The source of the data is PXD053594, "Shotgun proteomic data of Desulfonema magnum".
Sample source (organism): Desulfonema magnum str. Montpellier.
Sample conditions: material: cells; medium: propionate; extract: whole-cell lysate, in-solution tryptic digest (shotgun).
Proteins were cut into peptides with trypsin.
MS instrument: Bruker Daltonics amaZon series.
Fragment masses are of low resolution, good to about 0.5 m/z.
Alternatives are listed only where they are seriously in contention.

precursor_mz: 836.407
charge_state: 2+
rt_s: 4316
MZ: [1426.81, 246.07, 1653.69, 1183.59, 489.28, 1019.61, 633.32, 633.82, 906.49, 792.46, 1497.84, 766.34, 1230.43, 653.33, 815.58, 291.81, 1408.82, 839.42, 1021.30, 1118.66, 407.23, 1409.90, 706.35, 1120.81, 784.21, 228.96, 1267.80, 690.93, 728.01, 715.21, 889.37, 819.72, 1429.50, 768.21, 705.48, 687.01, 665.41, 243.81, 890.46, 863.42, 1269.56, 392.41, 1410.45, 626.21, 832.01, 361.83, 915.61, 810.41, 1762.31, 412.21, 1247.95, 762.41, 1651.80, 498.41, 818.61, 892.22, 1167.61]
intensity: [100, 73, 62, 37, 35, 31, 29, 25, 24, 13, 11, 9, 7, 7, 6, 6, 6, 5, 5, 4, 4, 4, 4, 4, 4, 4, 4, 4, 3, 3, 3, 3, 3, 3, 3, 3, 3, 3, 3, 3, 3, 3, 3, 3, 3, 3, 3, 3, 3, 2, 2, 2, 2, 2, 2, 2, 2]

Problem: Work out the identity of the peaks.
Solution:
ion	m/z
y2	246.07
y4	489.28
y6	705.48
y7	792.46
y8	906.49
y9	1019.61
y10	1118.66
y11^2	633.32
y12^2	690.93
b4	407.23
b6	653.33
b7	766.34
b11	1183.59
b13	1426.81
b14	1497.84
y8-NH3	889.37
b8-NH3	863.42
b13-H2O	1408.82
b13-H2O+i	1409.90

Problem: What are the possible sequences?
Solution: {"YGADFVINSTDKDAR": "99%"}

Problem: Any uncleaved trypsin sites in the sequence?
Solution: Yes, 1; the enzyme did not cut after K12.

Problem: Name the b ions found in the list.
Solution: b4, b6, b7, b11, b13 and b14.

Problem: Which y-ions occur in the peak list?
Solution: y2, y4, y6, y7, y8, y9, y10, y11 and y12.

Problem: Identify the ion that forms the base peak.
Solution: Ion: b13. m/z: 1426.81. Corresponds to the first 13 residues (YGADFVINSTDKD), charge 1+.